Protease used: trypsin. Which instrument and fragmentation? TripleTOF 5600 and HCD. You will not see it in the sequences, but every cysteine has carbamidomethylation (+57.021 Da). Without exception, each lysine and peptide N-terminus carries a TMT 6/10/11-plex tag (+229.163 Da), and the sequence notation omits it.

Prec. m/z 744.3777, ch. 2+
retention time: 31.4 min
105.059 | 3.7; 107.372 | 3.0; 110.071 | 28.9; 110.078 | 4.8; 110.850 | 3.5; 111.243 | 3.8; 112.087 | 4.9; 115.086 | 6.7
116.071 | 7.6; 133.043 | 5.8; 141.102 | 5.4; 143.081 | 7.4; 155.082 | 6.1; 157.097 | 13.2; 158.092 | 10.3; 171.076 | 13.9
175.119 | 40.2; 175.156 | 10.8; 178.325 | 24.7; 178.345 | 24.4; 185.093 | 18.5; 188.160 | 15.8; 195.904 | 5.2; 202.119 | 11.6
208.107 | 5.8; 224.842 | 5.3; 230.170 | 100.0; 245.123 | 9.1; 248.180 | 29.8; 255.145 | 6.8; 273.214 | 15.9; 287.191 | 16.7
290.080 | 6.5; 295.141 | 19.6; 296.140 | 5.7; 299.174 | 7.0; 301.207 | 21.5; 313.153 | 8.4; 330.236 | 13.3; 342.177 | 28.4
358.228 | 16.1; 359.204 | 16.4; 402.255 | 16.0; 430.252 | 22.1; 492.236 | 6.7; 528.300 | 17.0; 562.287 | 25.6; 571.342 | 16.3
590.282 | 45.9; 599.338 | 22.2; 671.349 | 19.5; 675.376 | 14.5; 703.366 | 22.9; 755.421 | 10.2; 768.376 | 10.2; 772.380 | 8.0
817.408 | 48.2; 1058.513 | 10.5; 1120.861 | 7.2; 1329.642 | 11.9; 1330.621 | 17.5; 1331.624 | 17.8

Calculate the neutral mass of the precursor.
1486.741 Da = 2 × (m/z − 1.00728).

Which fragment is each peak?
m/z 112.087: imm(R-NH3)
m/z 133.043: imm(C(cam))
m/z 158.092: y1-NH3
m/z 175.119: y1
m/z 230.170: whole tag
m/z 245.123: y2-NH3
m/z 273.214: a1
m/z 295.141: internal PSQ-H2O
m/z 301.207: b1
m/z 313.153: internal PSQ
m/z 342.177: y3-NH3
m/z 359.204: y3
m/z 402.255: a2
m/z 430.252: b2
m/z 562.287: a3
m/z 590.282: b3
m/z 671.349: y6
m/z 703.366: b4
m/z 817.408: b5
m/z 1058.513: y9

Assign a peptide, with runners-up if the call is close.
AECLNPSQPSR
How sure: very high

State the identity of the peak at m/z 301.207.
That peak, m/z 301.207, is b1: the first residue (A), charge 1+.

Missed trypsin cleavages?
Count: 0.